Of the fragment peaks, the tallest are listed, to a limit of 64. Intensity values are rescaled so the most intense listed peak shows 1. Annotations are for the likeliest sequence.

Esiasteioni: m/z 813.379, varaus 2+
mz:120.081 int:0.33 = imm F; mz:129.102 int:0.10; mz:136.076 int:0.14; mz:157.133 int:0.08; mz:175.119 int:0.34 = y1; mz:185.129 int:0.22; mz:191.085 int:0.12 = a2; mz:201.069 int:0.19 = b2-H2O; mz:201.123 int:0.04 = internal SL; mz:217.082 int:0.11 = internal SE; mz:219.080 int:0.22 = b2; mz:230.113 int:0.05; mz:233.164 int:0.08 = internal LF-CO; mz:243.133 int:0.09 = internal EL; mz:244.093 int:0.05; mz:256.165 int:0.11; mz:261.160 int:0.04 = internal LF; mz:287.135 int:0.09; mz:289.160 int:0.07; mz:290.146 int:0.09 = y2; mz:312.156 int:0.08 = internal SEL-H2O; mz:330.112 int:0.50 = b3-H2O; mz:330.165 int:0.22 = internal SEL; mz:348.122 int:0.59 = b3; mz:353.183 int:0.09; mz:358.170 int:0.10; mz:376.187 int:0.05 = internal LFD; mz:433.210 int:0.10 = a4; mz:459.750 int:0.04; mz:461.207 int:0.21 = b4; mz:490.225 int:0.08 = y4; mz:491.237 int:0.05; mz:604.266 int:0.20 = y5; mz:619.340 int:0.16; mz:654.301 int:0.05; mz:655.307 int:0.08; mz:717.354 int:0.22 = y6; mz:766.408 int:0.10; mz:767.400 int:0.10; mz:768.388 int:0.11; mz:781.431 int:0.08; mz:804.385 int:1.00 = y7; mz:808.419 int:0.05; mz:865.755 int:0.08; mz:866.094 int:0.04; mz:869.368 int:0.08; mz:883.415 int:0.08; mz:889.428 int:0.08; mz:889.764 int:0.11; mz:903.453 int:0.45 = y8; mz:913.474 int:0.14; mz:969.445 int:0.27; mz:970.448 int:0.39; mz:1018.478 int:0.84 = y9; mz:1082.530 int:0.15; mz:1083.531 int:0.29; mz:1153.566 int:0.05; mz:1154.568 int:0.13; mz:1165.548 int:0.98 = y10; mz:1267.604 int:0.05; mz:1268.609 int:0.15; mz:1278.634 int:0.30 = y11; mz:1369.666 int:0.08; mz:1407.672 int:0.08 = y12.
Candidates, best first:
* MSELFDVSLNAEDR (confidence 0.99)
Molecular formula: C68H108N18O26S
Intensity explained: 65%
Bonds covered: 11 of 13
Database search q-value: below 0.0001
Taxon: Paracoccus denitrificans

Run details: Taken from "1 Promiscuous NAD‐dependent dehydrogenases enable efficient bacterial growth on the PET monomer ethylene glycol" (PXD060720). The sample was taken from Paracoccus denitrificans SD1. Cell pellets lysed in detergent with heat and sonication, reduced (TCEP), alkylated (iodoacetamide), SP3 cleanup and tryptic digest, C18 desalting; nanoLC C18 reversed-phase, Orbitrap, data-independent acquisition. Enzyme: trypsin. Instrument and fragmentation method: Orbitrap Exploris 480, HCD.